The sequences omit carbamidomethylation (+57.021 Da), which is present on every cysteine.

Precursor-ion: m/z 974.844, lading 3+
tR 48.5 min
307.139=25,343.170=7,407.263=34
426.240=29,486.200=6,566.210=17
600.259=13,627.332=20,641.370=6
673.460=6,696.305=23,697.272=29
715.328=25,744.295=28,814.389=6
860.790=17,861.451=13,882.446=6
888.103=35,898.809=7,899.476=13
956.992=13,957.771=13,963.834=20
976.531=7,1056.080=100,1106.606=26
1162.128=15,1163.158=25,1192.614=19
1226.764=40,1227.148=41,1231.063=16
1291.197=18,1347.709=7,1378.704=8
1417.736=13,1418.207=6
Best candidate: VENQENVSNLVIEDTELKQVAYIFK [60%]
What each peak is:
307.139=25 = n/a,343.170=7 = n/a,407.263=34 = y3
426.240=29 = y7-NH3++,486.200=6 = n/a,566.210=17 = n/a
600.259=13 = b5,627.332=20 = n/a,641.370=6 = y5
673.460=6 = n/a,696.305=23 = b6-H2O,697.272=29 = b6-NH3
715.328=25 = n/a,744.295=28 = n/a,814.389=6 = n/a
860.790=17 = y22+++,861.451=13 = n/a,882.446=6 = n/a
888.103=35 = n/a,898.809=7 = n/a,899.476=13 = n/a
956.992=13 = n/a,957.771=13 = n/a,963.834=20 = n/a
976.531=7 = n/a,1056.080=100 = n/a,1106.606=26 = n/a
1162.128=15 = y20++,1163.158=25 = n/a,1192.614=19 = n/a
1226.764=40 = n/a,1227.148=41 = n/a,1231.063=16 = n/a
1291.197=18 = n/a,1347.709=7 = y23++,1378.704=8 = n/a
1417.736=13 = n/a,1418.207=6 = n/a

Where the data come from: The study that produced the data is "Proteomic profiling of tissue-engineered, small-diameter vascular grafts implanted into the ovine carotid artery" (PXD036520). Species: Ovis aries. Enzyme: trypsin. Note that the instrument was timsTOF Pro.